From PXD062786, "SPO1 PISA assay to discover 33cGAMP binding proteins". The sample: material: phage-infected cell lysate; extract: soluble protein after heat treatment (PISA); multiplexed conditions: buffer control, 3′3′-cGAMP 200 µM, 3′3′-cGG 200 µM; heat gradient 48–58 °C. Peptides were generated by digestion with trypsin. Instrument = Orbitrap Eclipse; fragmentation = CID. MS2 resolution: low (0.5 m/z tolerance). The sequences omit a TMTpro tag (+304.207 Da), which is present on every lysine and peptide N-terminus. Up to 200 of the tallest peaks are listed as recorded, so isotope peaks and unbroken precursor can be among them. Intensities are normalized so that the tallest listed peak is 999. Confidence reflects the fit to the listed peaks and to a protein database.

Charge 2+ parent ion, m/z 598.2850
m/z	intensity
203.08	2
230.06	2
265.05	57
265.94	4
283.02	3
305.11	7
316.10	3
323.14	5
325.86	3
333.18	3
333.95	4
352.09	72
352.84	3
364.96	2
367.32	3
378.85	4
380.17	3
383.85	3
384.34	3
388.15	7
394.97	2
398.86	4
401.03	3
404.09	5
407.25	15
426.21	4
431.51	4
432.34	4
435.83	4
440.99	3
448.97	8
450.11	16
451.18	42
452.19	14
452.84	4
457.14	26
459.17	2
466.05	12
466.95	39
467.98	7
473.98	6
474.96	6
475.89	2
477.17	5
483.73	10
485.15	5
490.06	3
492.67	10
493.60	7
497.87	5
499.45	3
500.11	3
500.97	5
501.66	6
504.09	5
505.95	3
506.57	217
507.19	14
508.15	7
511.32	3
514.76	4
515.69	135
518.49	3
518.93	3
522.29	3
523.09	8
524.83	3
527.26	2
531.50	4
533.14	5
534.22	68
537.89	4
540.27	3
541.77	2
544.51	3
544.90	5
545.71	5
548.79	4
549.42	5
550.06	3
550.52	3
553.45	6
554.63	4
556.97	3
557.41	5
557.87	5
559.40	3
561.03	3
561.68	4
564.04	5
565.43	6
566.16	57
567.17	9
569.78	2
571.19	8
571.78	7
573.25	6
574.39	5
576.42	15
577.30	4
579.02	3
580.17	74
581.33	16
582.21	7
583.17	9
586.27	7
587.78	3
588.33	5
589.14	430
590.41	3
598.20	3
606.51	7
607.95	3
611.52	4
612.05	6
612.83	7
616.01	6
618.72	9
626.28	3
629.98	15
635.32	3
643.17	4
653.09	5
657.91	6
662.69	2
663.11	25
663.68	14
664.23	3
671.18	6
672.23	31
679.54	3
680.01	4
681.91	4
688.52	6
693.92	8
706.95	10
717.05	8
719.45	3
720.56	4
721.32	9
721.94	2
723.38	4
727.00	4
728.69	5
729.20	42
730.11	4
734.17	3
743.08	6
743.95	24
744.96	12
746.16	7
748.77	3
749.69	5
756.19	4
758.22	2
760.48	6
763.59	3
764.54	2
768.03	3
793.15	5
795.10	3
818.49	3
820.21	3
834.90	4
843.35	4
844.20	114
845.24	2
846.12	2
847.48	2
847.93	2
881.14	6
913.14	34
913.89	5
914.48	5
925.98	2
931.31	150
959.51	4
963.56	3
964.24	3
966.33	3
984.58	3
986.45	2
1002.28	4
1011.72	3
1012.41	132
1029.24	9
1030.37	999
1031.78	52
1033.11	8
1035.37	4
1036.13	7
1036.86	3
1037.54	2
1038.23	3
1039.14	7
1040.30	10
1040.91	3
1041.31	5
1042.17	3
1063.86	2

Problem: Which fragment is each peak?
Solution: y2 265.05, y3 352.09, y4 466.95, y6 743.95, b2 566.16, b3 729.20, b4 844.20, b5 931.31, b6 1030.37, b5-H2O 913.14, b6-H2O 1012.41, prec-H2O++ 589.14, y4 M+1 467.98, b2 M+1 567.17, b3 M+1 730.11, y6 M+1 744.96, b4 M+1 845.24

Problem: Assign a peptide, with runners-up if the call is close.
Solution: FNYDSVM[Oxidation]
Match probability: 0.99

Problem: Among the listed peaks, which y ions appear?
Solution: y2, y3, y4 and y6.

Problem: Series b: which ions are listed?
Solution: b2, b3, b4, b5 and b6.

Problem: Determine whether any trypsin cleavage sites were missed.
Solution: There are none.

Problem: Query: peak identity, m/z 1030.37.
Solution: That peak, m/z 1030.37, is b6: the first 6 residues (FNYDSV), charge 1+.